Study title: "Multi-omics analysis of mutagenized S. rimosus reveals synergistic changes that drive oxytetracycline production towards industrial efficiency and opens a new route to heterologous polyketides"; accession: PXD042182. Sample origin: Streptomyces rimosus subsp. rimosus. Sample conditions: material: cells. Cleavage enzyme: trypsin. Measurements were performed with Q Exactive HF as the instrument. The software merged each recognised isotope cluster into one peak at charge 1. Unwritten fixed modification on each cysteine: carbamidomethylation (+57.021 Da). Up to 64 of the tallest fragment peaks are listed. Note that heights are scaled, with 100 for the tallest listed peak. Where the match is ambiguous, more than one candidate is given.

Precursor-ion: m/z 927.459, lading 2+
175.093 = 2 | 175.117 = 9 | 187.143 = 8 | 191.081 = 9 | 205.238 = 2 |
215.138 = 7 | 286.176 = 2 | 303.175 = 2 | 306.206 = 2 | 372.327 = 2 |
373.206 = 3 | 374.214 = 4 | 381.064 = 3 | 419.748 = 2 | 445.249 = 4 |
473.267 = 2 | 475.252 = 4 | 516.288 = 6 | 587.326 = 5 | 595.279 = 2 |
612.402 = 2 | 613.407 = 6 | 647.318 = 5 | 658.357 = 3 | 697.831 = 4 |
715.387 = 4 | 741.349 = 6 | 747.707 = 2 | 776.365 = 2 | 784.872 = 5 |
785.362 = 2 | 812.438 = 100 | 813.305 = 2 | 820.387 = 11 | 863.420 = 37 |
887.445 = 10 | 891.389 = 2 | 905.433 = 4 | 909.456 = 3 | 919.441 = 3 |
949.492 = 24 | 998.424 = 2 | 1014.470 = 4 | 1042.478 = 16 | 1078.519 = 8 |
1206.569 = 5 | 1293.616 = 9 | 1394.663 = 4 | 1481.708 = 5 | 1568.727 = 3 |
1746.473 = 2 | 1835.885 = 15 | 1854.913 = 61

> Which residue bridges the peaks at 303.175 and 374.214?
The separation is 71.039, consistent with alanine (A) at residue mass 71.037.

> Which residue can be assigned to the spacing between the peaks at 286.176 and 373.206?
Gap: 87.030 | Match: serine (S) | Residue mass: 87.032

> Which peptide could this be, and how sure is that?
1. TLASSTSQEHPGAAAAAQR [99%]

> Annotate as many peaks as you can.
* 175.117 = y1
* 187.143 = a2
* 215.138 = b2
* 286.176 = b3
* 303.175 = y2
* 373.206 = b4
* 374.214 = y3
* 445.249 = y4
* 475.252 = y10(2+)
* 516.288 = y5
* 587.326 = y6
* 595.279 = y12-NH3(2+)
* 647.318 = y13(2+)
* 658.357 = y7
* 697.831 = y14(2+)
* 715.387 = y8
* 741.349 = y15(2+)
* 776.365 = b8
* 784.872 = y16(2+)
* 812.438 = y9
* 820.387 = y17(2+)
* 905.433 = b9
* 949.492 = y10
* 1042.478 = b10
* 1078.519 = y11
* 1206.569 = y12
* 1293.616 = y13
* 1394.663 = y14
* 1481.708 = y15
* 1568.727 = y16

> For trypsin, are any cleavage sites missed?
None were missed.